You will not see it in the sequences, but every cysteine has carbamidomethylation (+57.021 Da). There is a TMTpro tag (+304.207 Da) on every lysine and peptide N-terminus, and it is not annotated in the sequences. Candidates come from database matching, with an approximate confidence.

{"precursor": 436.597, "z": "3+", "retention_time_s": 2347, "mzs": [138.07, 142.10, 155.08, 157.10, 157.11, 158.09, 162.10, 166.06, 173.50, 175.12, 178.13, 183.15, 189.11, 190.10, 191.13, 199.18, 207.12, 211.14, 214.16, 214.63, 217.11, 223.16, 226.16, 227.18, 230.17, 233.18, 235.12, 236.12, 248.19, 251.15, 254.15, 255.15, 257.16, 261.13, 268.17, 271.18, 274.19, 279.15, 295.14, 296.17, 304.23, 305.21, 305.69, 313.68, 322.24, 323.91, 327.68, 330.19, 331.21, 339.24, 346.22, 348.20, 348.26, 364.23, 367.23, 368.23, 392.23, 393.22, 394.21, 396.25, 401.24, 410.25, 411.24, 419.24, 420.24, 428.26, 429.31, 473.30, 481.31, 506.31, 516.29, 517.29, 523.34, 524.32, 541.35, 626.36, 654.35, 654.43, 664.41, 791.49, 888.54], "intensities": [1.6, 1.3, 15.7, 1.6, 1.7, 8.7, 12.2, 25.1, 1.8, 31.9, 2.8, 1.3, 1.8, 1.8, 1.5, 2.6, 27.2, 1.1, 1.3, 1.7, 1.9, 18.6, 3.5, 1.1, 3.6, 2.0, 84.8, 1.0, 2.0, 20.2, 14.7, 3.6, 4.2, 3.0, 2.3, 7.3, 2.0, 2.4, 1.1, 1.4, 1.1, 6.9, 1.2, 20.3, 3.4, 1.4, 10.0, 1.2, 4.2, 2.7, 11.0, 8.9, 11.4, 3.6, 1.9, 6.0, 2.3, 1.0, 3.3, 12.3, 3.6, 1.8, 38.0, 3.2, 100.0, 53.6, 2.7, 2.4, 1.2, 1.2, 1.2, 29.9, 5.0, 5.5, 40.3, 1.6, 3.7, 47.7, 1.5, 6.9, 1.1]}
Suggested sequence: DPHLLPGVR
Est. probability: 0.99
Mods: only the fixed ones
Elemental formula: C53[13C]7H99N15[15N]2O15
Matched intensity: 79%
Bond coverage: 8 of 8
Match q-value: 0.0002
Neutral mass: 1306.769 Da
What each peak is:
int PG: 155.08
int GV: 157.10
y1-H2O: 157.11
y1-NH3: 158.09
y1: 175.12
int LP-CO: 183.15
int LL-CO: 199.18
int PH-CO: 207.12
int LP: 211.14
y4++: 214.63
int HL-CO: 223.16
int LL: 227.18
int PH: 235.12
int HL: 251.15
int PGV: 254.15
y2-NH3: 257.16
int LPG: 268.17
y5++: 271.18
y2: 274.19
tag ion: 305.21
b3++: 327.68
y3: 331.21
int PHL: 348.20
int HLL: 364.23
int LPGV: 367.23
y7++: 396.25
y4-H2O: 410.25
y4-NH3: 411.24
b1: 420.24
y4: 428.26
b2: 517.29
y5-NH3: 524.32
y5: 541.35
a3: 626.36
b3: 654.35
y6: 654.43
y7: 791.49
y8: 888.54

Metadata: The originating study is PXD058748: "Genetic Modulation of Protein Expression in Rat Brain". The biological material was derived from Rattus norvegicus. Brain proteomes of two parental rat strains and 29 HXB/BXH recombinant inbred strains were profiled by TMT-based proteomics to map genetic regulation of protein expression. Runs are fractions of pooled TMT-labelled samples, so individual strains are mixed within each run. The digestion used trypsin. Instrument and fragmentation method: Orbitrap Fusion, HCD.